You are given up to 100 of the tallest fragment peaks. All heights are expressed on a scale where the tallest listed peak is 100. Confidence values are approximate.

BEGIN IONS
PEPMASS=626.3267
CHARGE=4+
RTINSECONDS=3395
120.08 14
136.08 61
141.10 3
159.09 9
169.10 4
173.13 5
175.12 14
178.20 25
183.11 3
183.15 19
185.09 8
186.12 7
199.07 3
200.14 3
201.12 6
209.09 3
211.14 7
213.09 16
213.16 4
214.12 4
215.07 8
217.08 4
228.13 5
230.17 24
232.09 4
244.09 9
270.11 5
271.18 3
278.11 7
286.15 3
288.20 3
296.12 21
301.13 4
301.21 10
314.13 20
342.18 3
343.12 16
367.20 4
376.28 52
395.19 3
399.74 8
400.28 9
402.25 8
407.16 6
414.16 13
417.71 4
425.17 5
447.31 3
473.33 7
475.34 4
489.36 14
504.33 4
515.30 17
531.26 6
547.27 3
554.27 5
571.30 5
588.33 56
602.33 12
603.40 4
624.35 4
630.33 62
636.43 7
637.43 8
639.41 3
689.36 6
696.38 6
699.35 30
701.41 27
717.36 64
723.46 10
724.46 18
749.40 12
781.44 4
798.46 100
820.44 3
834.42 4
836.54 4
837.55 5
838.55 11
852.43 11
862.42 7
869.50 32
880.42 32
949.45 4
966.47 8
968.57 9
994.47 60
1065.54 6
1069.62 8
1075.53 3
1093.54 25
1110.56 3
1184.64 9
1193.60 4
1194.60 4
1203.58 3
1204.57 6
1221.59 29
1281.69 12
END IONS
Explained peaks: y6 at 798.46 | b5 at 717.36 | b4 at 630.33 | immonium Y at 136.08 | b7 at 994.47 | y4 at 588.33 | b6 at 880.42 | y7 at 869.50 | b5-H2O at 699.35 | b9 at 1221.59 | y5 at 701.41 | b8 at 1093.54 | intact tag at 230.17 | internal PDT-H2O at 296.12 | internal PDT at 314.13 | internal PI-CO at 183.15 | b3 at 515.30 | internal PD at 213.09 | y1 at 175.12 | a4 at 602.33 | y11 at 1281.69 | a6 at 852.43 | b1 at 301.21 | y8 at 968.57 | b2 at 400.28 | immonium W at 159.09 | y10 at 1184.64 | internal PD-CO at 185.09 | a7 at 966.47 | y6++ at 399.74 | y9 at 1069.62 | y3 at 402.25 | internal PI at 211.14 | internal NV-CO at 186.12 | internal YN at 278.11 | b6-H2O at 862.42 | b9-NH3 at 1204.57 | a5 at 689.36 | y12-H2O++ at 696.38 | a8 at 1065.54 | internal TV at 201.12 | internal VQ at 228.13 | y4-NH3 at 571.30 | internal TV-CO at 173.13 | internal DT at 217.08 | internal WN at 301.13 | a9 13C at 1194.60 | y6-NH3 at 781.44 | internal AP at 169.10 | internal PIWNL at 624.35 | internal NV at 214.12 | a9 at 1193.60 | internal AP-CO at 141.10 | b9-H2O at 1203.58 | internal DT-H2O at 199.07 | y2 at 288.20 | internal VQ-CO at 200.14 | b8-H2O at 1075.53 | y4-NH3++ at 286.15 | internal TV-H2O at 183.11 | internal NVQ at 342.18 | y2-NH3 at 271.18
ID: (tmt)-AVDDSYNVQPDTVAPIWNLR
P(correct): 0.99
Calculated monoisotopic mass: 2501.2753 Da; Bonds covered: 19 of 19; Residues the ladder does not order: none

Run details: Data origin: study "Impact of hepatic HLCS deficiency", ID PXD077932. The sample material stems from Mus musculus. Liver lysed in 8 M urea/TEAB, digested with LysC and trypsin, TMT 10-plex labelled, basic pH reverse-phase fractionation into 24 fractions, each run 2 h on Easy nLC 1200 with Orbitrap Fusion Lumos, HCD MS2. Recorded for this sample: run type: fraction series; material: liver; genotype: Hlcs floxed; time: 24 h fasted; tmt mix: eGFP-injected control and iCre-injected Hlcs liver knockout; fraction: 1. The sample was digested using trypsin. How were the spectra acquired? On Orbitrap Fusion Lumos, using HCD.